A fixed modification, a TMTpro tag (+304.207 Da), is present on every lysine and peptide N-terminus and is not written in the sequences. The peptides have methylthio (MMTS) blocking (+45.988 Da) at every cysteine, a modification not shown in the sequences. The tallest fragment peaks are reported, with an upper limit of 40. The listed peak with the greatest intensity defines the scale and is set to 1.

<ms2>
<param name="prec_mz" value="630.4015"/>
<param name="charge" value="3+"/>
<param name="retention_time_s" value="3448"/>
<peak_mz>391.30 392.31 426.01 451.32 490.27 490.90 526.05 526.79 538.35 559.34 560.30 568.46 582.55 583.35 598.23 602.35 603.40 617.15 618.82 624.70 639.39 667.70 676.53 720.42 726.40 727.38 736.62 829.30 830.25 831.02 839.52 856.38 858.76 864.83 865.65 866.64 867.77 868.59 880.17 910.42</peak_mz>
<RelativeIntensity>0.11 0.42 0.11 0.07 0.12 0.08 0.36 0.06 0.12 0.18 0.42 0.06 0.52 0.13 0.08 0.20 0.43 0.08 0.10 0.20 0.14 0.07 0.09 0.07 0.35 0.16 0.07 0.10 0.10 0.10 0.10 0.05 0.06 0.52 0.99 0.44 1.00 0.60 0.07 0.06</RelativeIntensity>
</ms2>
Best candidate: LKEAISTSK
Certainty: 0.99
Modifications: only the fixed ones | Elemental formula: C66[13C]21H152N14[15N]6O24 | Matched intensity: 27% | Bonds covered: 8 of 8 | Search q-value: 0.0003 | Protein: Synaptosomal-associated protein 29 (SNAP29, O95721) | Location: 146-154 | Residues the ladder does not order: none
Marked peaks:
m/z 426.01: b2 2+
m/z 451.32: y1
m/z 490.27: b3 2+
m/z 526.05: b4 2+
m/z 538.35: y2
m/z 582.55: b5 2+
m/z 624.70: p-H2O 3+
m/z 639.39: y3
m/z 676.53: b7 2+
m/z 726.40: y4
m/z 727.38: y4 isotope
m/z 736.62: y8 2+
m/z 839.52: y5
m/z 910.42: y6

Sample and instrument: In terms of species, the sample is from Homo sapiens. Conditions of this sample: strain: neuroblastoma cell line expressing inducible ALK-BirA*; material: cells; extract: streptavidin pull-down of biotinylated proteins. Digestion enzyme: trypsin. Spectra were recorded on Orbitrap Fusion Lumos using CID fragmentation. The fragment scans are low resolution (about ±0.5 m/z).